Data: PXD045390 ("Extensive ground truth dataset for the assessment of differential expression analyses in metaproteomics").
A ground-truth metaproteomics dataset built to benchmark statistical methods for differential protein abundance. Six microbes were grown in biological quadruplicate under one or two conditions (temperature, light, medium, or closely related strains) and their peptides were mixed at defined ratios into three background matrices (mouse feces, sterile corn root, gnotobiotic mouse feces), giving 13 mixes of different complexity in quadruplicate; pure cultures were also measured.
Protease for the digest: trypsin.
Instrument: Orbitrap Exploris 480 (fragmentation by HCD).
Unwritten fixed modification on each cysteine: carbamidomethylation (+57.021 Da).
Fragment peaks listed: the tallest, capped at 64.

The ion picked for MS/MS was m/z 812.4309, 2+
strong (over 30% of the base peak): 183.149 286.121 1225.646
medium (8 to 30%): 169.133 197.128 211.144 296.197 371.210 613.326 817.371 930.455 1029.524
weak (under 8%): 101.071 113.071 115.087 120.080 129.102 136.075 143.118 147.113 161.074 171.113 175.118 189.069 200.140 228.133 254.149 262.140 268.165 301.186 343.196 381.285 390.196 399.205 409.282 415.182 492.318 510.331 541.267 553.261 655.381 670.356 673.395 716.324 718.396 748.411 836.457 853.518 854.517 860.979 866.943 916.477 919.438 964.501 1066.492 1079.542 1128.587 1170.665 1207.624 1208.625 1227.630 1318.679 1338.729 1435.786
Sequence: GMPIPVVITYYQDK, very strong, 99%
Modified residues: none
Molecular formula: C76H118N16O21S
Backbone bonds with an ion: 12 of 13
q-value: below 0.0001
Neutral mass: 1622.847 Da
Fragment ions:
147.113: y1
262.140: y2
390.196: y3
553.261: y4
716.324: y5
817.371: y6
930.455: y7
1029.524: y8
1128.587: y9
1225.646: y10
613.326: y10²⁺
1338.729: y11
1435.786: y12
718.396: y12²⁺
189.069: b2
286.121: b3
399.205: b4
129.102: y1-H2O
1207.624: y10-H2O
1208.625: y10-NH3
161.074: a2
371.210: a4
169.133: internal PV-CO
183.149: internal PI-CO
197.128: internal PV
211.144: internal PI
296.197: internal PVV
409.282: internal IPVV
510.331: internal PVVIT
541.267: internal ITYY
673.395: internal PVVITY
101.071: Imm-Q
136.075: Imm-Y